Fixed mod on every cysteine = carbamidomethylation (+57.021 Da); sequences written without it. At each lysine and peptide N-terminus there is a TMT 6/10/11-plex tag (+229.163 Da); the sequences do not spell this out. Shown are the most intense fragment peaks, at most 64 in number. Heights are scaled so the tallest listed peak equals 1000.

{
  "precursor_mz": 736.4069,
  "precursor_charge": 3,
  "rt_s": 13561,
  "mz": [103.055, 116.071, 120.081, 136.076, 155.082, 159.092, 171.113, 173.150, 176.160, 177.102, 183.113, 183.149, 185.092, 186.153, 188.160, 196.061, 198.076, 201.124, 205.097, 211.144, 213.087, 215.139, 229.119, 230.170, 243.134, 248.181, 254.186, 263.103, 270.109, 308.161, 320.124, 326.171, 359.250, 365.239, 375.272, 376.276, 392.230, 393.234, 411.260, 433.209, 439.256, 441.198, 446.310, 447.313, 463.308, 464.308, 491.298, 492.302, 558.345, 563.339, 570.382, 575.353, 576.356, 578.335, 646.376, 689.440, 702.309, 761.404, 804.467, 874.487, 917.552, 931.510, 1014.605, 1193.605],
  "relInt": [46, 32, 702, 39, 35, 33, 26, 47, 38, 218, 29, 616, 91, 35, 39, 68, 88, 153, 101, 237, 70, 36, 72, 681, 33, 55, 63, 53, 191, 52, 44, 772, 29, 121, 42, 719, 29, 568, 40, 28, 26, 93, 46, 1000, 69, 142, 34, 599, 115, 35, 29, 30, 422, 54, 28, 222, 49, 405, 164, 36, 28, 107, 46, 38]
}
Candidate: YVPGDLGFDPLDLEAK (prob. 0.99)
Modified residues: only the fixed ones
Molecular formula: C97[13C]8H161N19[15N]2O30
Theoretical neutral mass: 2206.1927 Da
Precursor mass error: +2.8 ppm
Cleavages seen: 13 of 15
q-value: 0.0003
From protein: Light harvesting protein (Lhcf45_2, R1DSW2)
Organism: Emiliania huxleyi
Measured neutral mass: 2206.199 Da
Order taken from the database: P3-G4, F8-D9
Explained peaks: Imm-F = 120.081; Imm-Y = 136.076; int. PG = 155.082; int. LG = 171.113; int. GF-CO = 177.102; int. PL-CO = 183.149; int. DP-CO = 185.092; int. DL-CO = 201.124; int. GF = 205.097; int. PL = 211.144; int. DP = 213.087; int. LE-CO = 215.139; int. DL = 229.119; cleaved tag = 230.170; int. LE = 243.134; int. FD = 263.103; int. PGD = 270.109; int. GFD = 320.124; int. DPL = 326.171; y1-NH3 = 359.250; a1 = 365.239; y1 = 376.276; b1 = 393.234; int. DLGF = 433.209; int. PLDL = 439.256; int. DPLD = 441.198; y2 = 447.313; a2 = 464.308; b2 = 492.302; y3-H2O = 558.345; y3 = 576.356; b4 = 646.376; y4 = 689.440; b5 = 761.404; y5 = 804.467; b6 = 874.487; y6 = 917.552; b7 = 931.510; y7 = 1014.605; b9 = 1193.605

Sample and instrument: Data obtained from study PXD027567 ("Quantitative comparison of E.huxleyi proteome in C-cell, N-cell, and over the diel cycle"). The sample analysed here came from Emiliania huxleyi. Digestion: trypsin. Mass spectrometer Q Exactive HF, fragmentation HCD.